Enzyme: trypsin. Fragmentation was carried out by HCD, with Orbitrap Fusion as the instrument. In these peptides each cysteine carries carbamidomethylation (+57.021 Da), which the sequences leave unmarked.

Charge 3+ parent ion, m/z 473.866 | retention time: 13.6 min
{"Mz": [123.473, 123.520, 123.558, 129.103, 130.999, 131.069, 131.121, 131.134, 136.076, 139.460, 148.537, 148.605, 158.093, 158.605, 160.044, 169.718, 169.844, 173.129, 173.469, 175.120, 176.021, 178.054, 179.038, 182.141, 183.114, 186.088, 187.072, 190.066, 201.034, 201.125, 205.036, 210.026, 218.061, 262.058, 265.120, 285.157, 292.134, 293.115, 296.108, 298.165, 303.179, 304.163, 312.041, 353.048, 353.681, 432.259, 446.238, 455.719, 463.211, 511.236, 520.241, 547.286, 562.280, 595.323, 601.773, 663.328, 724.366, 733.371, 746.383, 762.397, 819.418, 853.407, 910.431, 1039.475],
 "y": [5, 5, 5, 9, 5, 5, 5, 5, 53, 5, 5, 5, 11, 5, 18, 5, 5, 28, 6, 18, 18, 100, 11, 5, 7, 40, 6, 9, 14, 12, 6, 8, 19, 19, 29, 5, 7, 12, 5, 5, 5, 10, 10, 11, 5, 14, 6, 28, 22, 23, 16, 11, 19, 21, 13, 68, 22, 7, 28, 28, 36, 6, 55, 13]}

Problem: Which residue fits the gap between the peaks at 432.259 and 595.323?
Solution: The difference is 163.064, which corresponds to tyrosine (Y), residue mass 163.063.

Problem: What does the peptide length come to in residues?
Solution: A total of 11 residues.

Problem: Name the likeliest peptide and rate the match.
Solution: {"GCYEGEEYKER": "99%"}

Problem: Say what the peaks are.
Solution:
* 175.120 = y_1
* 304.163 = y_2
* 432.259 = y_3
* 595.323 = y_4
* 298.165 = y_4²⁺
* 724.366 = y_5
* 853.407 = y_6
* 910.431 = y_7
* 455.719 = y_7²⁺
* 1039.475 = y_8
* 520.241 = y_8²⁺
* 601.773 = y_9²⁺
* 218.061 = b_2
* 158.093 = y_1-NH3
* 353.681 = y_5-H2O²⁺
* 511.236 = y_8-H2O²⁺
* 190.066 = a_2
* 136.076 = immonium Y